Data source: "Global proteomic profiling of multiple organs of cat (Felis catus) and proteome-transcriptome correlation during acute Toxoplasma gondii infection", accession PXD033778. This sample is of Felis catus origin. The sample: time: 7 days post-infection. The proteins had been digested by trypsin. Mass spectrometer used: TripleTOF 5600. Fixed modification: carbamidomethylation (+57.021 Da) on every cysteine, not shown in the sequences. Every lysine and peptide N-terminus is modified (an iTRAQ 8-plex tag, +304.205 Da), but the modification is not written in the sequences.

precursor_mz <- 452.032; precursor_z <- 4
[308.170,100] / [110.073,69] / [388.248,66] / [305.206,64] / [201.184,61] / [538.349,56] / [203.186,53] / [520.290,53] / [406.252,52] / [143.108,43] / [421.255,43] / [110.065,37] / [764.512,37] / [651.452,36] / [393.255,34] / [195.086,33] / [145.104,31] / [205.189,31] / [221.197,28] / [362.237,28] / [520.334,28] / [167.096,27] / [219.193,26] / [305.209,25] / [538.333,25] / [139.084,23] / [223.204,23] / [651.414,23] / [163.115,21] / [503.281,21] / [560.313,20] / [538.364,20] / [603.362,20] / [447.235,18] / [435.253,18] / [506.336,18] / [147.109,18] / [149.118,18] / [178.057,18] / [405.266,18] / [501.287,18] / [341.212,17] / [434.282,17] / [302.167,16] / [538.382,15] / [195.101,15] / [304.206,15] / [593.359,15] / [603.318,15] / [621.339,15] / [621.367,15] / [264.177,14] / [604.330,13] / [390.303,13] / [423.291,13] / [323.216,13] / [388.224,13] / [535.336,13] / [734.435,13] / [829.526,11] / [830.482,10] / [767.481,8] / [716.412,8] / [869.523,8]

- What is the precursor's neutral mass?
  1804.099 Da, calculated as (m/z − 1.00728) × 4.

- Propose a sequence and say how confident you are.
  TNTLLGHLISK, 98%

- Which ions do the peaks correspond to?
  y(2) at 538.349, y(4) at 764.512, b(1) at 406.252, b(2) at 520.290, b(3) at 621.339, b(4) at 734.435, y(1)-NH3 at 434.282, y(2)-H2O at 520.334, b(2)-NH3 at 503.281, b(3)-NH3 at 604.330, b(4)-H2O at 716.412, b(5)-NH3 at 830.482, a(3) at 593.359, imm(H) at 110.073, intact tag at 305.209

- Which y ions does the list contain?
  y2 and y4.

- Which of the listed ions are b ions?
  b1, b2, b3 and b4.

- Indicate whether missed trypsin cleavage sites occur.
  Zero missed sites.

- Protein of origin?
  Laminin subunit alpha 3 (LAMA3, A0ABI7WDR3), residues 265 to 275.